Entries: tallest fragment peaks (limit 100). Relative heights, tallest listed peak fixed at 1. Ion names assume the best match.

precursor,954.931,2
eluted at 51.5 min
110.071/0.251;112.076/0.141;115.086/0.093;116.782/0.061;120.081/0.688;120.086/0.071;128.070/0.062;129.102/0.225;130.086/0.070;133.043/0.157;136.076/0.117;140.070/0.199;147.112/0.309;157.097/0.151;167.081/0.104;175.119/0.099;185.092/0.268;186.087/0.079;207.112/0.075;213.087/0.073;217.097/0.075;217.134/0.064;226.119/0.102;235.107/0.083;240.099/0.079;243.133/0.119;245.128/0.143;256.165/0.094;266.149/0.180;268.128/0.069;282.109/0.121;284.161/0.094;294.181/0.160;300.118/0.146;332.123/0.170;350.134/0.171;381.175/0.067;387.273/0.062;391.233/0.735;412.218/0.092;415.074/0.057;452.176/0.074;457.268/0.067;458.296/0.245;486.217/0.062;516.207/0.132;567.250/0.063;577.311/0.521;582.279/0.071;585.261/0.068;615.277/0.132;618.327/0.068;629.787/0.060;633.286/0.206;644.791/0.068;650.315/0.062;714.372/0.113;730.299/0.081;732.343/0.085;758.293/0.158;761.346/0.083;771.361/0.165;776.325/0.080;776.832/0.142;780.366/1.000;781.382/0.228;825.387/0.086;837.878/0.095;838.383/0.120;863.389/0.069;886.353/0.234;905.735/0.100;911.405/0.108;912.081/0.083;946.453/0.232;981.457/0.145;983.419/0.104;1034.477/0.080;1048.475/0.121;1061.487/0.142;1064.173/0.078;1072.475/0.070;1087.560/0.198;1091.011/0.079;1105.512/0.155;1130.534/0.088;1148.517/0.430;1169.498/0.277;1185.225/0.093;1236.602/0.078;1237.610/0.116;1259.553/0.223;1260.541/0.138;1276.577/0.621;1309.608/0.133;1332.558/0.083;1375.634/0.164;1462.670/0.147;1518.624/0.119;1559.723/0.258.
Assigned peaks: y_1 at 147.112 | y_2 at 294.181 | y_3 at 391.233 | y_4 at 577.311 | y_5 at 714.372 | y_7 at 946.453 | y_8 at 1061.487 | y_9 at 1148.517 | y_10 at 1276.577 | y_11 at 1375.634 | y_12 at 1462.670 | y_13 at 1559.723 | y_13²⁺ at 780.366 | y_14²⁺ at 837.878 | b_2 at 235.107 | b_3 at 350.134 | b_6 at 633.286 | b_7 at 761.346 | b_12 at 1332.558 | b_13 at 1518.624 | y_1-H2O at 129.102 | y_1-NH3 at 130.086 | y_10-NH3 at 1259.553 | y_10-H2O²⁺ at 629.787 | y_13-H2O²⁺ at 771.361 | b_2-H2O at 217.097 | b_3-H2O at 332.123 | b_5-H2O at 516.207 | b_6-H2O at 615.277 | a_2 at 207.112 | internal PS-CO at 157.097 | internal PS-H2O at 167.081 | internal PS at 185.092 | internal DP at 213.087 | internal PF-CO at 217.134 | internal PF at 245.128 | internal PSV-H2O at 266.149 | internal SDP-H2O at 282.109 | internal PSV at 284.161 | internal SDP at 300.118 | internal PSVQ at 412.218 | immonium H at 110.071 | immonium F at 120.081 | y_14²⁺+i at 838.383
Candidate peptides:
  FSDPSVQSDMTHWPFK [0.99]
Modifications: none; Molecular formula: C87H121N21O26S; Bonds covered: 13 of 15; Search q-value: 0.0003; Measured neutral mass: 1907.847 Da; Residues the ladder does not order: F1-S2, M10-T11

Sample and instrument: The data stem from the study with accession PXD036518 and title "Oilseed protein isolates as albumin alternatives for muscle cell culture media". Conditions of this sample: organism: Brassica napus; material: rapeseed protein isolate; extract: alkaline extraction, acid precipitation, soluble at pH 7.2, ultrafiltration 3 kDa. Digestion was done with trypsin. Fragmentation was carried out by HCD, with Orbitrap Exploris 480 as the instrument.